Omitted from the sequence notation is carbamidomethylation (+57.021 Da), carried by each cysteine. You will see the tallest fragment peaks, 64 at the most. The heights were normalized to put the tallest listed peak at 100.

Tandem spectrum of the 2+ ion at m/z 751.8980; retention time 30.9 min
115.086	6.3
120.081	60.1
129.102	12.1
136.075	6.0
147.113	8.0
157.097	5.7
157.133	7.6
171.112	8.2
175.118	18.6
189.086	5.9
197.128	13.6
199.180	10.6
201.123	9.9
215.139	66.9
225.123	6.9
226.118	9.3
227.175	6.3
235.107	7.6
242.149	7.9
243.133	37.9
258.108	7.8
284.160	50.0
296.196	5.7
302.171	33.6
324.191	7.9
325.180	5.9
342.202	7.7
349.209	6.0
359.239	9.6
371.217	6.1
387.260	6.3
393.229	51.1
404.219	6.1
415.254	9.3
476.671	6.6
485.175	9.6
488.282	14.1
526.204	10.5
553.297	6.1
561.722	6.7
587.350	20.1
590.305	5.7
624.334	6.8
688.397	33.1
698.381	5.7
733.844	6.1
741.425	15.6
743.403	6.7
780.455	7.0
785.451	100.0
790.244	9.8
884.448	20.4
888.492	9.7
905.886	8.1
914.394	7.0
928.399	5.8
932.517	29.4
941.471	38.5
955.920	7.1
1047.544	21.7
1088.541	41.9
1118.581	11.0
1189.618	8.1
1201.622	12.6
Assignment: TSLLFGPYAGFTTK (confident)
PTMs: none | Monoisotopic mass: 1501.7817 Da | Mass error: -0.2 ppm | Share of listed intensity explained: 32% | Bonds covered: 9 of 13 | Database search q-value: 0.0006 | Precursor neutral mass: 1501.781 Da
Ion assignments:
115.086	6.3 (none)
120.081	60.1 (F immonium)
129.102	12.1 (y1-H2O+)
136.075	6.0 (Y immonium)
147.113	8.0 (y1+)
157.097	5.7 (none)
157.133	7.6 (none)
171.112	8.2 (none)
175.118	18.6 (none)
189.086	5.9 (b2+)
197.128	13.6 (none)
199.180	10.6 (none)
201.123	9.9 (none)
215.139	66.9 (none)
225.123	6.9 (none)
226.118	9.3 (none)
227.175	6.3 (none)
235.107	7.6 (none)
242.149	7.9 (none)
243.133	37.9 (none)
258.108	7.8 (none)
284.160	50.0 (b3-H2O+)
296.196	5.7 (none)
302.171	33.6 (b3+)
324.191	7.9 (none)
325.180	5.9 (none)
342.202	7.7 (none)
349.209	6.0 (y3+)
359.239	9.6 (none)
371.217	6.1 (none)
387.260	6.3 (a4+)
393.229	51.1 (none)
404.219	6.1 (none)
415.254	9.3 (b4+)
476.671	6.6 (none)
485.175	9.6 (none)
488.282	14.1 (none)
526.204	10.5 (none)
553.297	6.1 (y5+)
561.722	6.7 (none)
587.350	20.1 (none)
590.305	5.7 (none)
624.334	6.8 (y6+)
688.397	33.1 (none)
698.381	5.7 (b7-H2O+)
733.844	6.1 (none)
741.425	15.6 (none)
743.403	6.7 (none)
780.455	7.0 (none)
785.451	100.0 (none)
790.244	9.8 (none)
884.448	20.4 (y8+)
888.492	9.7 (none)
905.886	8.1 (none)
914.394	7.0 (none)
928.399	5.8 (none)
932.517	29.4 (none)
941.471	38.5 (y9+)
955.920	7.1 (none)
1047.544	21.7 (none)
1088.541	41.9 (y10+)
1118.581	11.0 (none)
1189.618	8.1 (none)
1201.622	12.6 (y11+)

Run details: Metaproteomic analysis of biological traces recovered from historical garments to identify proteins from humans, microbes and other organisms. Thirteen textile samples were analysed. Experimental condition: material: biological traces on historical clothing; extract: SDS-PAGE single band, trypsin digest. The proteins were cleaved with trypsin. MS instrument: Orbitrap Astral.